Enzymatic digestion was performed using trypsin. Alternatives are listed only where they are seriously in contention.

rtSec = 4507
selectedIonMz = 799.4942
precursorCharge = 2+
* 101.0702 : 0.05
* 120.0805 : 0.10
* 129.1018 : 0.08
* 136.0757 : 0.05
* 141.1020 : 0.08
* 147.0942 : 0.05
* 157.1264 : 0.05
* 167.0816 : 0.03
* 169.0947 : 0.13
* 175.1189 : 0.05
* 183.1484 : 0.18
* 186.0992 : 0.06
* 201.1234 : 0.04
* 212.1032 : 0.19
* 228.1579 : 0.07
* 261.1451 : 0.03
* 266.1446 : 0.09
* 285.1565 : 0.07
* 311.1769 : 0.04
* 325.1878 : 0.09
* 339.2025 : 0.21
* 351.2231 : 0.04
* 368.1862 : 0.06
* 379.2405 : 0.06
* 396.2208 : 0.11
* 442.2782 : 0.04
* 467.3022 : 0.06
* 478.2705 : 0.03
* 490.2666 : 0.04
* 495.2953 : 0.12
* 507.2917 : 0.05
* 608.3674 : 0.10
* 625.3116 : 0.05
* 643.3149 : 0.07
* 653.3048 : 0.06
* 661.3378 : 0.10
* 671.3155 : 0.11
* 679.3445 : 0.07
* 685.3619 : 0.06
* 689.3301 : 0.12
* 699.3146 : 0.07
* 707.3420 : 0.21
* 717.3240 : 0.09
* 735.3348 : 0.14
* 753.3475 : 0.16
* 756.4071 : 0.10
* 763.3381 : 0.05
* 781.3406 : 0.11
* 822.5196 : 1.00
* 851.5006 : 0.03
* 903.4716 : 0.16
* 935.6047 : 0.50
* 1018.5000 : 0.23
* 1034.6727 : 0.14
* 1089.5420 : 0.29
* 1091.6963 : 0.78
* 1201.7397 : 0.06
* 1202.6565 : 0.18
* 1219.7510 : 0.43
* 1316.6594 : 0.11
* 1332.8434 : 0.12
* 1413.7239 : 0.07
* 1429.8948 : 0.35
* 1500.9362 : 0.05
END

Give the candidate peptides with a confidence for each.
PAPLQGVLPGLLGPLR 0.99

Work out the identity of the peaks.
101.07 imm Q | 141.10 a2 | 169.09 b2 | 175.12 y1 | 285.16 internal QGV | 339.20 internal PLQ | 442.28 y4 | 490.27 b5-NH3 | 495.30 internal PLQGV | 507.29 b5 | 822.52 y8 | 935.60 y9 | 1034.67 y10 | 1091.70 y11 | 1219.75 y12 | 1332.84 y13 | 1429.89 y14 | 1500.94 y15